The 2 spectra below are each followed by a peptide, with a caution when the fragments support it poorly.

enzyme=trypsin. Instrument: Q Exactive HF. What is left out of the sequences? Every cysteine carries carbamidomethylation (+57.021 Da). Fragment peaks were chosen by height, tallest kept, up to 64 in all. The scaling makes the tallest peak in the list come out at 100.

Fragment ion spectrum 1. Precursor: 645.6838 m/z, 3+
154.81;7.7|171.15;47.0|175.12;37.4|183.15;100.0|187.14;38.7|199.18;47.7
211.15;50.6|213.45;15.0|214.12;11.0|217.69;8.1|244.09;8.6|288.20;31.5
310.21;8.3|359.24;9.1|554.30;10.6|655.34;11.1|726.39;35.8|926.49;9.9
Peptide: LLPIVNENDTVATHEIR with an M+1 precursor, probability 0.45 / ILPIVNENDTVATHEIR with an M+1 precursor, probability 0.45
These differ only by I and L, which have the same mass.
Peak assignments, assuming the first: 175.12 y1, 288.20 y2, 554.30 y4, 655.34 y5, 726.39 y6, 199.18 a2, 310.21 int(PIV)

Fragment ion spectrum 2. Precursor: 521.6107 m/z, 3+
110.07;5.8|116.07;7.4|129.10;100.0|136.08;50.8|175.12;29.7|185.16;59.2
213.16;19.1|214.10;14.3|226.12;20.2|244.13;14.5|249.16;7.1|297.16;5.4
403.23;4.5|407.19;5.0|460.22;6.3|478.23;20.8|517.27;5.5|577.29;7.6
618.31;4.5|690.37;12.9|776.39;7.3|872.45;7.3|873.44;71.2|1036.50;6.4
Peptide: VLADKYPSATNVQ[Deamidated]R, probability 0.90 / VLADKYPSATN[Deamidated]VQR, probability 0.05
Too few site-determining ions to place the modification firmly.
Modified residues: deamidation on Q13; Chemical formula: C68H111N19O23; Matched intensity: 60%
Peak assignments, assuming the first: 175.12 y1, 403.23 y3, 517.27 y4, 776.39 y7, 873.44 y8, 1036.50 y9, 213.16 b2, 185.16 a2, 244.13 int(DK), 407.19 int(DKY), 478.23 int(ADKY), 136.08 imm. Y